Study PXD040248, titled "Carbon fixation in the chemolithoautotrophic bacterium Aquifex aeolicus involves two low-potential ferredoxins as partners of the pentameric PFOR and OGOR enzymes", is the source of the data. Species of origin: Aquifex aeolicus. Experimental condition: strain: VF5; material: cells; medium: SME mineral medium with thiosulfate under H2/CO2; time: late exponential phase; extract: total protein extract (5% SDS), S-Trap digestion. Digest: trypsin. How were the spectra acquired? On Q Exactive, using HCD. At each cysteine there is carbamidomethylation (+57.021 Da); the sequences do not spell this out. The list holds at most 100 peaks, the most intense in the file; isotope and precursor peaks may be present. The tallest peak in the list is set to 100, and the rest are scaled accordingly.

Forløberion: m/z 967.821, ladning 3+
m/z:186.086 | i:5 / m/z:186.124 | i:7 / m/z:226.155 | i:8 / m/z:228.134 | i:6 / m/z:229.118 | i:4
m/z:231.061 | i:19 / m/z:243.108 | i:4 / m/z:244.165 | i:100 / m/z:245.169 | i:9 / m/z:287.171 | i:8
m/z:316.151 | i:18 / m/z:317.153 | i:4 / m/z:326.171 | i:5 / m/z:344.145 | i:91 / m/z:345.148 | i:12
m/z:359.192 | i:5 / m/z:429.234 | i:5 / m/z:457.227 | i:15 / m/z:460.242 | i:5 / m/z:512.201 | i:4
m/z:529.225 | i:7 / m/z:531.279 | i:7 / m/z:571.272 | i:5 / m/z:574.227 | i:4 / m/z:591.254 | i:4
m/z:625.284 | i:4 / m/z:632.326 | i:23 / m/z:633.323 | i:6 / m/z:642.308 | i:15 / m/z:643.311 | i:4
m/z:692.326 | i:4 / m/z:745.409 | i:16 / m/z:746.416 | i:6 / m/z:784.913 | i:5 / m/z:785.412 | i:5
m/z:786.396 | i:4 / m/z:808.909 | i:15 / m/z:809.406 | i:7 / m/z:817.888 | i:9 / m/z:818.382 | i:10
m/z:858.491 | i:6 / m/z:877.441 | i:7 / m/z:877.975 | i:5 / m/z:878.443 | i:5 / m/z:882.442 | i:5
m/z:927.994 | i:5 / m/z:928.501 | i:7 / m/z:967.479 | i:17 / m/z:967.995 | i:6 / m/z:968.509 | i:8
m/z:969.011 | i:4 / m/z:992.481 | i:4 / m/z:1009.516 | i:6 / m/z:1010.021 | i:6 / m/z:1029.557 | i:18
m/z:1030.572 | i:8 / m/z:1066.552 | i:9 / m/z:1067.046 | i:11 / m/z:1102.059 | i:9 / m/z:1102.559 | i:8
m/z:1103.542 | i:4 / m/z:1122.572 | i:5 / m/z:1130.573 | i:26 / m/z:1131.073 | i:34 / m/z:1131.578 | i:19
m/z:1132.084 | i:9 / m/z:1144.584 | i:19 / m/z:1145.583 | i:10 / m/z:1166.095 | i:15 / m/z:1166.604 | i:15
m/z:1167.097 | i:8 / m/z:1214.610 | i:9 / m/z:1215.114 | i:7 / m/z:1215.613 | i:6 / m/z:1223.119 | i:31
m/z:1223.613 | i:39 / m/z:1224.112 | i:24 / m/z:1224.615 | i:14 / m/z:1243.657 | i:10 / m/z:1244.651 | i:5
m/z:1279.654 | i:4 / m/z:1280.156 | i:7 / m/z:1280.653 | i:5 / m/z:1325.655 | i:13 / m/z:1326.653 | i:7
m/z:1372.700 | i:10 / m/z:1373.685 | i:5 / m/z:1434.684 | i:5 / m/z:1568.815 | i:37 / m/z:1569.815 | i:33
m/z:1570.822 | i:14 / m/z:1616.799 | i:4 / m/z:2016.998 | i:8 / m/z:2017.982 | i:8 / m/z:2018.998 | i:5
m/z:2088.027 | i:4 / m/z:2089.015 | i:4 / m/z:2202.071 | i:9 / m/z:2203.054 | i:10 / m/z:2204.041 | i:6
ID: DDLINAGANYTGKPVEVDGNLITATDPK (confidence 0.99)
PTMs: none
Share of listed intensity explained: 79%
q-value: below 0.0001
Protein match: Protease I (pfpI, O66869)
Residues: 126-153
Order not shown by the fragments: T11-K13, P14-V15, G19-N20, P27-K28
Ions assigned:
mz,ion
186.086,NA internal
186.124,GK internal
226.155,y2-H2O
228.134,IN internal
229.118,DL internal
231.061,b2
243.108,NAG internal
244.165,y2
245.169,y2 13C
287.171,TGK internal
316.151,a3
317.153,a3 13C
326.171,PVE internal
344.145,b3
345.148,b3 13C
359.192,y3
429.234,a4
457.227,b4
460.242,y4
531.279,y5
571.272,b5
625.284,b6-NH3
632.326,y6
642.308,b6
643.311,b6 13C
745.409,y7
746.416,y7 13C
784.913,y15++
785.412,y15++ 13C
858.491,y8
927.994,y18++
928.501,y18++ 13C
1009.516,y19++
1010.021,y19++ 13C
1029.557,y10
1066.552,y20++
1067.046,y20++ 13C
1102.059,y21++
1102.559,y21++ 13C
1130.573,y22++
1131.073,y22++ 13C
1131.578,y22++ 13C2
1132.084,y22++ 13C3
1144.584,y11
1145.583,y11 13C
1166.095,y23++
1166.604,y23++ 13C
1167.097,y23++ 13C2
1214.610,y24-NH3++
1215.114,y24-NH3++ 13C
1215.613,y24-NH3++ 13C2
1223.119,y24++
1223.613,y24++ 13C
1224.112,y24++ 13C2
1224.615,y24++ 13C3
1243.657,y12
1244.651,y12 13C
1279.654,y25++
1280.156,y25++ 13C
1280.653,y25++ 13C2
1372.700,y13
1568.815,y15
1569.815,y15 13C
1570.822,y15 13C2